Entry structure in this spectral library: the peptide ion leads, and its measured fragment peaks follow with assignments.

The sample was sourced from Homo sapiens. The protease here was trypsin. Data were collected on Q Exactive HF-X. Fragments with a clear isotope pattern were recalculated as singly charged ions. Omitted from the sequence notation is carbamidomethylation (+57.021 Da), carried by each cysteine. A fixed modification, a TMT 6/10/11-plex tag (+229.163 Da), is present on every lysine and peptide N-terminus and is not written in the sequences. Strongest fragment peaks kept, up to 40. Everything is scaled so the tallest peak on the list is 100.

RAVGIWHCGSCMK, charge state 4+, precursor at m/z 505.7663
104.053:24.5 imm M
110.071:86.1 imm H
133.043:29.7 imm C(cam)
136.076:10.1
159.092:25.1 imm W
175.119:7.5
183.113:9.8
184.097:10.6
222.103:14.4
230.171:69.6 whole tag
248.148:10.3
340.151:8.4
367.231:18.7
376.277:54.9 y1
487.308:10.0
495.289:7.2
552.310:71.0
596.374:7.3 b4-NH3
613.399:11.5 b4
623.384:51.0
651.379:68.4
667.347:14.7 y3
698.489:33.1 a5
726.483:25.3 b5
782.419:28.0
800.532:10.1
811.403:9.8 y5
881.487:6.9
884.568:30.7 a6
912.563:34.3 b6
938.510:23.7
1004.601:15.1
1021.628:100.0 a7
1049.620:24.3 b7
1066.648:10.8
1118.645:12.2
1176.669:9.0
1181.657:12.2
1294.784:18.2
1451.913:22.9
Match confidence: almost certain

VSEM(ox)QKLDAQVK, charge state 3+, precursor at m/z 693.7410
173.150:2.4
230.171:29.1 whole tag
301.244:9.0 a1
329.240:7.7 b1
376.277:9.9 y1
416.272:2.6 b2
475.345:4.4 y2
517.319:4.4 a3
545.315:3.8 b3
603.404:2.5 y3
674.442:14.4 y4
789.470:4.1 y5
902.554:3.0 y6
1085.675:1.9
1113.670:5.0 b6-CH4SO
1186.664:2.9
1226.755:2.2 b7-CH4SO
1259.812:2.4 y7
1341.781:20.9 b8-CH4SO
1405.780:3.0 b8
1412.821:2.4 b9-CH4SO
1470.909:2.8 y9-CH4SO
1512.881:2.0
1540.877:5.3 b10-CH4SO
1639.948:2.5 b11-CH4SO
1686.984:9.1 y11-CH4SO
1700.962:4.1
1704.976:3.5
1774.046:2.4
1786.054:4.8
1841.071:8.1
1858.091:54.5
1922.092:4.5
1925.098:2.5
1928.176:3.1
1930.165:12.5
1997.195:5.5
2015.216:100.0
2064.189:3.2
2079.215:9.7 prec
Match confidence: almost certain